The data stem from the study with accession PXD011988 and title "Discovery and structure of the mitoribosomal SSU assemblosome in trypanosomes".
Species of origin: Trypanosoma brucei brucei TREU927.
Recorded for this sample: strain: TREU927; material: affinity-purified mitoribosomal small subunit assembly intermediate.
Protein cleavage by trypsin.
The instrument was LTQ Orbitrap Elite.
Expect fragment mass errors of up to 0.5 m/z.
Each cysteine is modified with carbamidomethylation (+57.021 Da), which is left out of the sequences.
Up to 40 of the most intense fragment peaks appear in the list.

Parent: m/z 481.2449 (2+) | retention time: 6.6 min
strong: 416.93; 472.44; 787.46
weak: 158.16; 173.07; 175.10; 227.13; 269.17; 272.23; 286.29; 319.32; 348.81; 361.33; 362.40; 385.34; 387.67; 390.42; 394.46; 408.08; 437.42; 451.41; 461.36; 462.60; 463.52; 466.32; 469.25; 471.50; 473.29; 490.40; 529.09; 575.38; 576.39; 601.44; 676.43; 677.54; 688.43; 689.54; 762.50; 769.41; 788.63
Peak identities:
472.44  prec-H2O++
416.93  y6++
787.46  b6+
361.33  y3+
676.43  y5+
688.43  b5+
394.46  b6++
175.10  y1+
788.63  b6+ M+1
601.44  b4+
677.54  y5+ M+1
286.29  b2+
269.17  b2-NH3+
362.40  y3+ M+1
158.16  y1-NH3+
769.41  b6-H2O+
490.40  y4+
ID: ERWESVR
Probability correct: 0.99
Next best: n/a
PTMs: none | Elemental formula: C41H64N14O13 | Calculated monoisotopic mass: 960.4777 Da | Error: -2.6 ppm | Bonds covered: 6 of 6 | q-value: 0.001 | Protein: Uncharacterized protein (Tb08.5H5.480, Q57UJ2) | Residues: 723-729 | Protein's organism: Trypanosoma brucei | Neutral mass: 960.475 Da | Order taken from the database: none